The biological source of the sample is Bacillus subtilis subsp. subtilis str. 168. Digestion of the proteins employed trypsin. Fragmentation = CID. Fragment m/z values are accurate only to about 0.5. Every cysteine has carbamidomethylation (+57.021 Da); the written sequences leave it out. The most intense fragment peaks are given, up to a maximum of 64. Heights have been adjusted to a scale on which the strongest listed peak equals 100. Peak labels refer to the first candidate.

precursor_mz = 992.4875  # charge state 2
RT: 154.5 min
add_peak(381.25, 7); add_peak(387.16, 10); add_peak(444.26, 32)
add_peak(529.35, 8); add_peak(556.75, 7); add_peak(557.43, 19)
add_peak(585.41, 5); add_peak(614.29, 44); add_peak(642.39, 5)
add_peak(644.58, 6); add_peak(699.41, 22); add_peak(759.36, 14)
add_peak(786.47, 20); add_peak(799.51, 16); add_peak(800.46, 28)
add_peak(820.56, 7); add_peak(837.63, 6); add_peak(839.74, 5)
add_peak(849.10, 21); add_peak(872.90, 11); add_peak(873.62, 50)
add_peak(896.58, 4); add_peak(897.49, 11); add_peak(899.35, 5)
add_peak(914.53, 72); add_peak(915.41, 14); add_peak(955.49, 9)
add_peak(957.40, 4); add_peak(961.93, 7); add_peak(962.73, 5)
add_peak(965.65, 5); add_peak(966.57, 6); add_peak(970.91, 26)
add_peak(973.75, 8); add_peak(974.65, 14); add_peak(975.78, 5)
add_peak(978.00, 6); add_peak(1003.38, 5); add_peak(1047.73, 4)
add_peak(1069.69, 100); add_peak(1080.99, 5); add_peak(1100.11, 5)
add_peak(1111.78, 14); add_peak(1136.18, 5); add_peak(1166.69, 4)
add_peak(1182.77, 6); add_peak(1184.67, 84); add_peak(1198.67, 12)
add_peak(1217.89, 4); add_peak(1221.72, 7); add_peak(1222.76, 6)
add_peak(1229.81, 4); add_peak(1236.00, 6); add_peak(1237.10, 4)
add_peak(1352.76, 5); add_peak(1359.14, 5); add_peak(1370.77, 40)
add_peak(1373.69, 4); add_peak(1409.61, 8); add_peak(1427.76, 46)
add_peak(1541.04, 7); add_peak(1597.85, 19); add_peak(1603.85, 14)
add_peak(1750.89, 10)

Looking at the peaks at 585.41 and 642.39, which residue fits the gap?
The peaks are 56.98 apart, matching glycine (G) with residue mass 57.02.

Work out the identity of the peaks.
- 381.25: y3
- 387.16: b3
- 444.26: b4
- 529.35: a5
- 557.43: b5
- 585.41: y5
- 614.29: b6
- 642.39: y6
- 699.41: y7
- 786.47: y8
- 799.51: y16 2+
- 800.46: b7
- 849.10: y17 2+
- 873.62: y9
- 897.49: b8-H2O
- 914.53: y18 2+
- 955.49: y10-NH3
- 1069.69: y11
- 1111.78: b10
- 1166.69: y12-H2O
- 1184.67: y12
- 1198.67: b11
- 1352.76: y13-H2O
- 1370.77: y13
- 1427.76: y14
- 1597.85: y16
- 1603.85: b16
- 1750.89: b17

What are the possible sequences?
[+43.0058]-LMVGLGWDPVSSGGGFFSK (0.90)

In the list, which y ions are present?
y3, y5, y6, y7, y8, y9, y11, y12, y13, y14, y16, y17 and y18.

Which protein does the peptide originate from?
Stress response protein SCP2 (yceC, P81100), residues 23 to 41.